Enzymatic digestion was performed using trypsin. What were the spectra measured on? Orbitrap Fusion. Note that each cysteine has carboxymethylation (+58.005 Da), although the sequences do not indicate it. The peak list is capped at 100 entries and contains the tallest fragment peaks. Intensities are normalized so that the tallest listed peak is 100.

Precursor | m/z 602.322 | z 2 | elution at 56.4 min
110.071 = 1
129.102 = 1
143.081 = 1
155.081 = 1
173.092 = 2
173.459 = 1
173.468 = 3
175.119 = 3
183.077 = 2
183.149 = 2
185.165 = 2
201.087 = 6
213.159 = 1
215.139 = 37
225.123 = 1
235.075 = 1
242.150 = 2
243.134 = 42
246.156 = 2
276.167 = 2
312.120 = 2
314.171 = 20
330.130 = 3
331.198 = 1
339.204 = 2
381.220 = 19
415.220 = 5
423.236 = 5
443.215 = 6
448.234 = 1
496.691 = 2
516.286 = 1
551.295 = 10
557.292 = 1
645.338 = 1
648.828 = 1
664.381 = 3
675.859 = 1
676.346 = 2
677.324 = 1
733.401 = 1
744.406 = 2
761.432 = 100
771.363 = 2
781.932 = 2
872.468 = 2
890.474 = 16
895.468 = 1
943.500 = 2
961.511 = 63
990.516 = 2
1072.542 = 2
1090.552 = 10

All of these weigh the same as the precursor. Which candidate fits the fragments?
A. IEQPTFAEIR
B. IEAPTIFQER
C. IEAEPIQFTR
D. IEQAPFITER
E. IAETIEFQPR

Chosen: C (IEAEPIQFTR).

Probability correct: 99%
Labelled peaks: 173.092: internal EA-28 | 175.119: y1 | 183.077: internal EA-18 | 201.087: internal EA | 215.139: a2 | 225.123: b2-18 | 242.150: internal IQ | 243.134: b2 | 276.167: y2 | 312.120: internal EAE-18 | 314.171: b3 | 330.130: internal EAE | 339.204: internal PIQ | 381.220: y6^2 | 415.220: a4 | 423.236: y3 | 443.215: b4 | 551.295: y4 | 664.381: y5 | 744.406: y6-17 | 761.432: y6 | 872.468: y7-18 | 890.474: y7 | 943.500: y8-18 | 961.511: y8 | 1072.542: y9-18 | 1090.552: y9